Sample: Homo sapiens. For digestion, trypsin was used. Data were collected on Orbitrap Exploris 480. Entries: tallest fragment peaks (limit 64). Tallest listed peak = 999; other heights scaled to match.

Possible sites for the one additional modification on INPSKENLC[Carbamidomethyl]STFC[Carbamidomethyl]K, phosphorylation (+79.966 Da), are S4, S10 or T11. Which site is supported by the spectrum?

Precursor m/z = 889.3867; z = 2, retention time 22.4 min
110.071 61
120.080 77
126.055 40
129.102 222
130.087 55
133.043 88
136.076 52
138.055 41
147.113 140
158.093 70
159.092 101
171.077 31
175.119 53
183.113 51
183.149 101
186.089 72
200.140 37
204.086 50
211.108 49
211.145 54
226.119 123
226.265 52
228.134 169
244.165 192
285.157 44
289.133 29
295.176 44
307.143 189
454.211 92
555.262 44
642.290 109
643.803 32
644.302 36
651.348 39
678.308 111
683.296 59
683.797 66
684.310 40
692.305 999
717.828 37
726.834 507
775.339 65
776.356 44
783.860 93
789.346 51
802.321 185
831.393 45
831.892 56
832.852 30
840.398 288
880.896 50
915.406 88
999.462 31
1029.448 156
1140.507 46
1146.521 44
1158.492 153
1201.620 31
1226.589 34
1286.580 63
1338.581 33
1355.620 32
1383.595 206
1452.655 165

A modification at S4 accounts for y6 at 802.321, y8 at 1029.448 and y9 at 1158.492, whereas one at S10 does not. For y6 at 802.321, y8 at 1029.448 and y9 at 1158.492, S4 gives a match and placement on T11 gives none. Site = S4; peptide = INPS[Phospho]KENLC[Carbamidomethyl]STFC[Carbamidomethyl]K.

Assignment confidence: very strong
Peak assignments:
y12-H3PO4++: 726.834
prec-H3PO4++: 840.398
y1-H2O: 129.102
y2: 307.143
y6: 802.321
b2: 228.134
y12-H3PO4: 1452.655
y8: 1029.448
y9: 1158.492
y1: 147.113
y11-H3PO4++: 678.308
y5: 642.290
y13-H3PO4++: 783.860
y3: 454.211
Imm-C(cam): 133.043
y7: 915.406
Imm-F: 120.080
y10: 1286.580
y1-NH3: 130.087
b2-NH3: 211.108
y4: 555.262
b6-H3PO4: 651.348
a2: 200.140
y10++ iso1: 644.302
b11-H3PO4: 1226.589
y10++: 643.803
y11-H3PO4: 1355.620
y2-H2O: 289.133